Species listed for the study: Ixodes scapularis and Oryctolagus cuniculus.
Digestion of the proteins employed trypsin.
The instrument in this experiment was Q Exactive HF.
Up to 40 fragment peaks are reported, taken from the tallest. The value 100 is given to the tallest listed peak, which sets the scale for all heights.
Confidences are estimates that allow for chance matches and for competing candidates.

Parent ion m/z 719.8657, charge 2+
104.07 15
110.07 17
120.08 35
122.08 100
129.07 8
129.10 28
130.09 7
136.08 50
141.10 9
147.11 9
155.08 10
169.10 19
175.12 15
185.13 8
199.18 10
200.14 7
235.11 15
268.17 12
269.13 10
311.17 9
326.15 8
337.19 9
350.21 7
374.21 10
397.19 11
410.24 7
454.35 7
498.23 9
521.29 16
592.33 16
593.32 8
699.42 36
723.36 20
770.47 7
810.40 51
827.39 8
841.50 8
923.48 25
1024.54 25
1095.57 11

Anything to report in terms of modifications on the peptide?
Modifications to report: none.

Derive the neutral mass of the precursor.
It is 1437.717 Da, since (m/z − 1.00728) × 2 gives that value.

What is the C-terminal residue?
R = arginine.

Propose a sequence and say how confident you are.
1. AGAGSATLSMAFAGAR 0.99

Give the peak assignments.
[(810.40, "y8"), (120.08, "imm. F"), (1024.54, "y10"), (923.48, "y9"), (723.36, "y7"), (592.33, "y6"), (521.29, "y5"), (175.12, "y1"), (1095.57, "y11"), (397.19, "b6-H2O"), (374.21, "y4"), (498.23, "b7-H2O"), (129.07, "b2"), (326.15, "b5-H2O")]

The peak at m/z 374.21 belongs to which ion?
The ion y4 accounts for m/z 374.21: the last 4 residues (AGAR), charge 1+.

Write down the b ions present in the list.
b2.

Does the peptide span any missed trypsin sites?
None were missed.

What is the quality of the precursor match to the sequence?
m/z calculated: 719.8590. Resulting error: +9.3 ppm.